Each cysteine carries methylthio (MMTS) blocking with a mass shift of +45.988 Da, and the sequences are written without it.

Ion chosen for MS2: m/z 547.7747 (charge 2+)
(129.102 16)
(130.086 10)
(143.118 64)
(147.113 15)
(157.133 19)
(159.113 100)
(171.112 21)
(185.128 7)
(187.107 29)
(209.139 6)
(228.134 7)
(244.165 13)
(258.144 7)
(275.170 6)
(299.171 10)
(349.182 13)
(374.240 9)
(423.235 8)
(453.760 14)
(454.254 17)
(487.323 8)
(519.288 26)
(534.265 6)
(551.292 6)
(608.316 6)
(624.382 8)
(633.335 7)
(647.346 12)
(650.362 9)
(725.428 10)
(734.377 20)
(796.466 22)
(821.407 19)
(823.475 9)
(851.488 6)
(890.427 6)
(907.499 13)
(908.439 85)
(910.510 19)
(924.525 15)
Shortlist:
  SVSSSQGISSR: 99%
PTMs: none
Calculated mass: 1093.5364 Da
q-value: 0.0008
Protein match: Auxin efflux carrier component (Mp_3g21660, A0AAF6B3B2)
Protein's organism: Marchantia polymorpha
Stretches of unproven order: S1-V2, G7-I8, S9-R11
Peak assignments: {"349.182": "y3", "519.288": "y5", "647.346": "y6", "734.377": "y7", "821.407": "y8", "908.439": "y9", "187.107": "b2", "890.427": "y9-H2O", "159.113": "a2", "143.118": "internal-GI-CO", "171.112": "internal-GI", "258.144": "internal-GIS", "299.171": "internal-QGI"}

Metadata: Source organism: Marchantia polymorpha. Proteins were digested with trypsin. The instrument was Orbitrap Exploris 480, and the fragmentation method was HCD.